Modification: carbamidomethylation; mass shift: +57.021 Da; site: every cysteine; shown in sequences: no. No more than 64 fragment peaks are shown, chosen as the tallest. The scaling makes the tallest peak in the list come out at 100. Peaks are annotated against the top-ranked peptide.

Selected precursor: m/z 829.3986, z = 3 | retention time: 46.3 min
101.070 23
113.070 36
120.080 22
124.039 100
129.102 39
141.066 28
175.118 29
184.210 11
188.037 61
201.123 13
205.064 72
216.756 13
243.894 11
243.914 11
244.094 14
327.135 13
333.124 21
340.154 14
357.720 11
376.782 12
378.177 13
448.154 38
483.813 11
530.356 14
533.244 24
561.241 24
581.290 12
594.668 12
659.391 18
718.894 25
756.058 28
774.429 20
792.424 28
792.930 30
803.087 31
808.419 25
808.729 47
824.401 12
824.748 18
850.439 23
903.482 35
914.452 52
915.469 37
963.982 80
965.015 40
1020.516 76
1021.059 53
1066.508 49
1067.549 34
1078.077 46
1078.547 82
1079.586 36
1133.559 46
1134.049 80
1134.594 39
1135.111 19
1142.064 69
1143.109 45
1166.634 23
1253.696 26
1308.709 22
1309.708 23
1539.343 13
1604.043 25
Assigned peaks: y1 +R at 175.118 | y5 at 659.391 | y8 +YED at 1066.508 | y12++ at 792.424 | y14++ +ED at 914.452 | y15++ +V at 963.982 | y16++ +L at 1020.516 | imm. Q at 101.070 | imm. F at 120.080 | y12++ M+1 at 792.930
What it could be:
#1 NM[Oxidation]QGLVEDFKNKYEDEINKR: 0.90
Modified residues: oxidation on M2
Precursor error: -6.7 ppm
Bond coverage: 7 of 19
From protein: Keratin, type II cytoskeletal 8 (KRT8, P05787)
Residues: 167-186
Species: Homo sapiens
Precursor neutral mass: 2485.174 Da
Stretches of unproven order: N1-G4, E7-D8, F9-K12, Y13-D15, E16-K19

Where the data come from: The analysed material came from Homo sapiens. The fragments were produced by HCD.